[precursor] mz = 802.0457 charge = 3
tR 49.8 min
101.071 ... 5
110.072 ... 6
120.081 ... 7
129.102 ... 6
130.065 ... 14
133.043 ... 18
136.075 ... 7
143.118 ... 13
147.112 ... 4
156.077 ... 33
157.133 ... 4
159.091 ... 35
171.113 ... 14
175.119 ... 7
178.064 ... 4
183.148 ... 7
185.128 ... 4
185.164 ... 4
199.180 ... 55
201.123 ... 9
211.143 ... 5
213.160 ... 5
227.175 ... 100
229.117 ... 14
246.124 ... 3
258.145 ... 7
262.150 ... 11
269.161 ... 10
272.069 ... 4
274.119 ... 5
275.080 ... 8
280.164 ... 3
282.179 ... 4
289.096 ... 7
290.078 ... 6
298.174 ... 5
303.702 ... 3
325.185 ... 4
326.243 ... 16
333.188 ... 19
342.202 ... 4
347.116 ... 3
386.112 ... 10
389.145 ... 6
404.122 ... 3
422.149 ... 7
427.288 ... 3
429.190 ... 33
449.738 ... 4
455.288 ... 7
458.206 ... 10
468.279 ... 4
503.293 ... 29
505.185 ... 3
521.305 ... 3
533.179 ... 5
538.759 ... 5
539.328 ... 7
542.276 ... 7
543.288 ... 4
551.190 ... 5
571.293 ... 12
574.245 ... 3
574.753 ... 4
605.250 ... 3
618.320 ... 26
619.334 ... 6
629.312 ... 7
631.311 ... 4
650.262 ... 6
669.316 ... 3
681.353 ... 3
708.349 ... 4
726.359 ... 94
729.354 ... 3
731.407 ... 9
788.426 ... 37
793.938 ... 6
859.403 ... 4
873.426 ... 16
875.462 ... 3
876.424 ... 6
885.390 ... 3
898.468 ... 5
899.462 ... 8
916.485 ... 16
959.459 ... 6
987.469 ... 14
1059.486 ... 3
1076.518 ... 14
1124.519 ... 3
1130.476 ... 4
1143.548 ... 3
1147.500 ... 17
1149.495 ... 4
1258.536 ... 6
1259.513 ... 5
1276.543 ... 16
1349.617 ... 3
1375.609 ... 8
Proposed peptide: GLSPLAGSNEESWC[Carbamidomethyl]QGLDGLASR - very strong
Modified residues: carbamidomethylation on C14 | Molecular formula: C100H158N30O37S | Precursor mass error: +1.2 ppm | Backbone bonds with an ion: 13 of 22 | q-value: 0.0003 | Protein: Fructose-bisphosphate aldolase 3, chloroplastic (FBA3, Q9ZU52) | Protein's organism: Arabidopsis thaliana | Stretches of unproven order: G1-L2, P4-L5, A6-E11, S12-W13, G19-L20
Ions assigned: y1 (175.119); y2 (262.150); y3 (333.188); y5 (503.293); y6 (618.320); y7 (731.407); y8 (788.426); y9 (916.485); y10 (1076.518); y10^2+ (538.759); y12 (1349.617); b2 (171.113); b3 (258.145); b5 (468.279); y9-H2O (898.468); y9-NH3 (899.462); y9-H2O^2+ (449.738); y10-NH3 (1059.486); b6-H2O (521.305); b12-H2O (1124.519); a2 (143.118); LSP-H2O internal (280.164); PLA internal (282.179); LSP internal (298.174); immonium Q (101.071); immonium C(cam) (133.043); immonium W (159.091)

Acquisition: Sample organism: Arabidopsis thaliana. The study looks for proteins that interact with QQS in Arabidopsis anthers at flower stages 12-15. Anthers from plants overexpressing tagged QQS (35S:QQS-Flag or 35S:QQS-GFP) and from wild type were immunoprecipitated with anti-FLAG or anti-GFP and analysed by MS. Wild type serves as the background control for each tag. Recorded for this sample: material: anthers; time: flower stage 12-15; genotype: QQS overexpression (35S:QQS-Flag); extract: anti-FLAG immunoprecipitation. Proteins were digested with trypsin. Precursors were fragmented using HCD; instrument: LTQ.